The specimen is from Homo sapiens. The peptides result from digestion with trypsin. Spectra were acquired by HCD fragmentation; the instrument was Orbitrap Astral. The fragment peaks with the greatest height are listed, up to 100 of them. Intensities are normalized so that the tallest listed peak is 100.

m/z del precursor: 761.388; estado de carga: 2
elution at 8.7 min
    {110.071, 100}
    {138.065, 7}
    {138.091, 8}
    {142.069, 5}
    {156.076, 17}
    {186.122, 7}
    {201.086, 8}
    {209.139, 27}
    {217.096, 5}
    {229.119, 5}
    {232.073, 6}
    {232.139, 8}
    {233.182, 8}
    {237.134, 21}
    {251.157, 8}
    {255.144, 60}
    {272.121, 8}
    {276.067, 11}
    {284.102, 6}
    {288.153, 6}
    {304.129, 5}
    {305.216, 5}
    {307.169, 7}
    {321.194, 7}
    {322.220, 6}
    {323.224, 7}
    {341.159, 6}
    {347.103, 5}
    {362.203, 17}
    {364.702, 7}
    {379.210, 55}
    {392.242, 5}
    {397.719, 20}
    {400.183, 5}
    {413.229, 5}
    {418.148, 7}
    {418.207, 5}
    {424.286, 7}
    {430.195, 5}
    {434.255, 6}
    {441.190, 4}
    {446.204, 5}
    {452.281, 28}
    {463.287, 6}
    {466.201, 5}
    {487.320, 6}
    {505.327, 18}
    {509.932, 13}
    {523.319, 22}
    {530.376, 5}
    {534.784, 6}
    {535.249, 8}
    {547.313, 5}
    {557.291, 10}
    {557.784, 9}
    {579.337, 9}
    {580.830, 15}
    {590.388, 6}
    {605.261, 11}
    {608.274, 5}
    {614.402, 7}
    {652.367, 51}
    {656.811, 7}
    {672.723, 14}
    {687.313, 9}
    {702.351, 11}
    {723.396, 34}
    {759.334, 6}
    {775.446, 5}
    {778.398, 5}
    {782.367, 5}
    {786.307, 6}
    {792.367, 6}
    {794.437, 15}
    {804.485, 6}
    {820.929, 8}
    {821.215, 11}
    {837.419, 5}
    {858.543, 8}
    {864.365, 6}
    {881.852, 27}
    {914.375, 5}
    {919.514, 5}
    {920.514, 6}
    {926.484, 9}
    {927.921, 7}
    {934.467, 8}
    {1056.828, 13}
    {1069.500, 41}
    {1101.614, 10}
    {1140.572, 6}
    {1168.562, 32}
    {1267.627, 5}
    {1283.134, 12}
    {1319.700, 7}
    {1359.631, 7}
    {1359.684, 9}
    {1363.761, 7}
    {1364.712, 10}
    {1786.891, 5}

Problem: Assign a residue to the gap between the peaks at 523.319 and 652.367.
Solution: Taking the difference yields 129.048, in agreement with glutamate (E), residue mass 129.043.

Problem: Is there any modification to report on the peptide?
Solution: Yes - a TMTpro tag on the N-terminus and carbamidomethylation on C6.

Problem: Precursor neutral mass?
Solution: The calculation (m/z − 1.00728) × 2 returns 1520.761 Da.

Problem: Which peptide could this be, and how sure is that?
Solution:
#1 [TMTpro]-FAEAAC[Carbamidomethyl]DVVHV, 0.99

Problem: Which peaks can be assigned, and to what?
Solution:
110.071 → imm. H
255.144 → y2
652.367 → b3
1069.500 → b7
723.396 → b4
1168.562 → b8
452.281 → b1
523.319 → b2
237.134 → y2-18
794.437 → b5
272.121 → AEA internal
424.286 → a1
1140.572 → a8
1267.627 → b9
347.103 → AC[Carbamidomethyl]D internal
305.216 → tag ion

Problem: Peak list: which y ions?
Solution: y2.

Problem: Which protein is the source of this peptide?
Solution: ADP-ribosyl cyclase/cyclic ADP-ribose hydrolase 1 (CD38, P28907), residues 196 to 206.

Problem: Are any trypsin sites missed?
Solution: None were missed.

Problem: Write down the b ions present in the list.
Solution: b1, b2, b3, b4, b5, b7, b8 and b9.